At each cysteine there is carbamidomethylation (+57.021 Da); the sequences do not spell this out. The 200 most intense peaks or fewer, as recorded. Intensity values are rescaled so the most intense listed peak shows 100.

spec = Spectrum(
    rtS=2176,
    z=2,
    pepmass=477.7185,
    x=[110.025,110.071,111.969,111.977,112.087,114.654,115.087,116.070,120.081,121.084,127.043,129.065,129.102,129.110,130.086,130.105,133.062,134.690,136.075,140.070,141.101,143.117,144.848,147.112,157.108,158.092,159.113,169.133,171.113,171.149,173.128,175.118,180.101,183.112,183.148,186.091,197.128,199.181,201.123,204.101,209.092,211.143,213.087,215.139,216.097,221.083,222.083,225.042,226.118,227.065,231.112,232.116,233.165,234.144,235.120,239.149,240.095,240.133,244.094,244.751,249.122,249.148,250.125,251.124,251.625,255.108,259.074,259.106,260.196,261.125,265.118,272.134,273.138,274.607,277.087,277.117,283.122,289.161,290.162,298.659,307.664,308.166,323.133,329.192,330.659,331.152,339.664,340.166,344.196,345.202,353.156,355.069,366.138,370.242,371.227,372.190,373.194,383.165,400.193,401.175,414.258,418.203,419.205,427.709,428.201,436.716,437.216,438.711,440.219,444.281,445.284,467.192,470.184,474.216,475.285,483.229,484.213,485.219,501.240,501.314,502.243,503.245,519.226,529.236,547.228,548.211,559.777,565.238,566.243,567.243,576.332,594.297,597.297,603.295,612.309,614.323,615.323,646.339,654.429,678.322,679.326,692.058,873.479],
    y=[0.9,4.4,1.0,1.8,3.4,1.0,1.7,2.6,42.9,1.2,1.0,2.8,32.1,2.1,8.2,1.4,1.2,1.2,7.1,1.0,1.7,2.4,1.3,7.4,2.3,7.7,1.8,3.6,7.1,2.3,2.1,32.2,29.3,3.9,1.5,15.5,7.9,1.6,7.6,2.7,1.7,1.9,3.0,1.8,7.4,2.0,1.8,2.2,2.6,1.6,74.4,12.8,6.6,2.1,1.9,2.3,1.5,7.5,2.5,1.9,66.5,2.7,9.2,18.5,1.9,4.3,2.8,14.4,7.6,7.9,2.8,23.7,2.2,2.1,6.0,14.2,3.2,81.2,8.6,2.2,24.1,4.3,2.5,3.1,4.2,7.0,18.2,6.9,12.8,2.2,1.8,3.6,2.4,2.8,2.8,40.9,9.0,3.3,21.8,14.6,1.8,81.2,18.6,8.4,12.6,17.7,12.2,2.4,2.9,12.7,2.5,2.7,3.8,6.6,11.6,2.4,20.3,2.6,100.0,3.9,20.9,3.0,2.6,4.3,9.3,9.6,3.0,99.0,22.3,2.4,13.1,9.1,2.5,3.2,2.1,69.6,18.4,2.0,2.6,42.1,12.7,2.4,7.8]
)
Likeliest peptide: EFLM[Oxidation]ENR, very strong
Mass error: -5.5 ppm
Share of listed intensity explained: 66%
Protein: CST complex subunit STN1 (STN1, Q9H668)
Residues: 214-220
Protein's organism: Homo sapiens
Neutral mass: 953.422 Da
Order taken from the database: E1-F2
What each peak is: y1 at 175.12, y2 at 289.16, y3 at 418.20, y4 at 565.24, y4++ at 283.12, y5 at 678.32, y5++ at 339.66, b2 at 277.12, y1-H2O at 157.11, y1-NH3 at 158.09, y2-NH3 at 272.13, y3-H2O at 400.19, y3-NH3 at 401.18, y4-CH4SO at 501.24, y4-H2O at 547.23, y4-NH3 at 548.21, y4-CH4SO++ at 251.12, y4-NH3++ at 274.61, y5-CH4SO at 614.32, y5-CH4SO++ at 307.66, y5-H2O++ at 330.66, y5-NH3++ at 331.15, b2-H2O at 259.11, b3-H2O at 372.19, b4-H2O at 519.23, a2 at 249.12, int(EN-CO) at 216.10, int(EN) at 244.09, int(M[Oxidation]E-H2O) at 259.07, int(LM[Oxidation]) at 261.13, int(M[Oxidation]E) at 277.09, R-NH3 immonium at 112.09, F immonium at 120.08, F immonium iso1 at 121.08, a2 iso1 at 250.13, y4-CH4SO++ iso1 at 251.63, y2-NH3 iso1 at 273.14, y2 iso1 at 290.16, y5-CH4SO++ iso1 at 308.17, y5++ iso1 at 340.17, b3-H2O iso1 at 373.19, y3 iso1 at 419.21, y4-CH4SO iso1 at 502.24, y4-CH4SO iso2 at 503.25, y4 iso1 at 566.24, y4 iso2 at 567.24, y5-CH4SO iso1 at 615.32, y5 iso1 at 679.33

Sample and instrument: Species of origin: Homo sapiens. Proteins were proteolysed with trypsin. Ions fragmented via HCD.